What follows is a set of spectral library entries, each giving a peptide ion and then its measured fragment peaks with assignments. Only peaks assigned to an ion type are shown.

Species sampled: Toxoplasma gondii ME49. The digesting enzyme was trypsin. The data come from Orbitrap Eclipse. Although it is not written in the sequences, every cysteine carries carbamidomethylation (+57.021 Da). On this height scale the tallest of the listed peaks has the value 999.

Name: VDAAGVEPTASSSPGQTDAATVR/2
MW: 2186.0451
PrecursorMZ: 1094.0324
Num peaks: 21
175.119 231 y1
215.102 116 b2
228.135 87 internal-AGV
258.110 125 internal-DAA
286.140 255 b3
315.131 308 internal-DAAG
357.177 155 b4
386.203 184 a5
414.200 226 b5
517.311 657 y5
733.389 115 y7
1015.518 629 y10
1102.551 279 y11
1189.584 269 y12
1276.615 387 y13
1277.624 492 y13 iso1
1347.659 156 y14
1348.666 254 y14 iso1
1527.738 136 y16-H2O
1545.755 999 y16
1674.796 171 y17
Match probability: 99%

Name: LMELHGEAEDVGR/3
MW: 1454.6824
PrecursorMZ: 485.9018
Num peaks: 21
110.070 346 immonium H
175.118 145 y1
217.136 273 a2
232.140 142 y2
251.149 77 internal-LH
261.089 145 internal-ME
331.208 413 y3
362.183 76 internal-ELH-H2O
380.192 107 internal-ELH
446.235 138 y4
476.218 82 y9-H2O^2
511.234 191 internal-MELH
541.764 131 y10^2
575.279 81 y5
597.280 162 y11-H2O^2
606.286 136 y11^2
646.315 214 y6
671.807 326 y12^2
775.357 156 y7
832.378 999 y8
969.437 270 y9
Match probability: 99%

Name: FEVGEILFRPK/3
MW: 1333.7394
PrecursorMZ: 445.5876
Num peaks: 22
102.055 104 immonium E
120.081 999 immonium F
129.102 169 y1-H2O
130.086 74 y1-NH3
147.113 80 y1
157.097 99 internal-VG
187.071 158 internal-GE
244.166 144 y2
249.124 381 a2
277.119 250 b2
286.140 153 internal-EVG
300.155 67 internal-GEI
304.178 65 internal-FR
330.714 48 y5^2
400.267 88 y3
417.262 75 internal-LFR
480.291 51 y8^2
547.337 455 y4
660.420 510 y5
773.506 189 y6
902.547 49 y7
959.567 231 y8
Match probability: 99%

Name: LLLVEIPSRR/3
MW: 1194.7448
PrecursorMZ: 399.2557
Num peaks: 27
86.096 999 immonium L/I
112.087 52 immonium R-NH3
175.119 440 y1
185.165 498 internal-LV-CO
199.181 843 a2
201.123 135 internal-VE-CO
213.160 324 internal-LV
227.176 316 b2
229.118 189 internal-VE
249.643 54 y4-NH3^2
258.156 255 y4^2
314.699 338 y5^2
341.193 87 internal-PSR
342.202 239 internal-LVE
379.220 133 y6^2
428.754 401 y7^2
485.296 764 y8^2
497.295 67 y4-H2O
498.279 307 y4-NH3
515.305 463 y4
541.838 226 y9^2
542.339 293 y9^2 iso1
611.362 92 y5-NH3
628.389 87 y5
740.405 190 y6-NH3
757.430 148 y6
839.473 84 y7-NH3
Match probability: 99%

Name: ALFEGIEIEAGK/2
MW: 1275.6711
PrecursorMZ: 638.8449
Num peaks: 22
120.080 704 immonium F
129.102 75 y1-H2O
147.112 73 y1
157.133 498 a2
185.128 311 b2
187.107 73 y2-NH3
204.133 72 y2
249.123 273 internal-FE-CO
275.171 180 y3
277.118 285 internal-FE
332.197 129 b3
334.140 113 internal-FEG
386.203 68 y4-H2O
404.214 194 y4
429.199 61 internal-EGIE
517.299 184 y5
646.342 329 y6
759.427 138 y7
816.447 999 y8
927.480 160 y9-H2O
945.490 575 y9
1092.557 579 y10
Match probability: 99%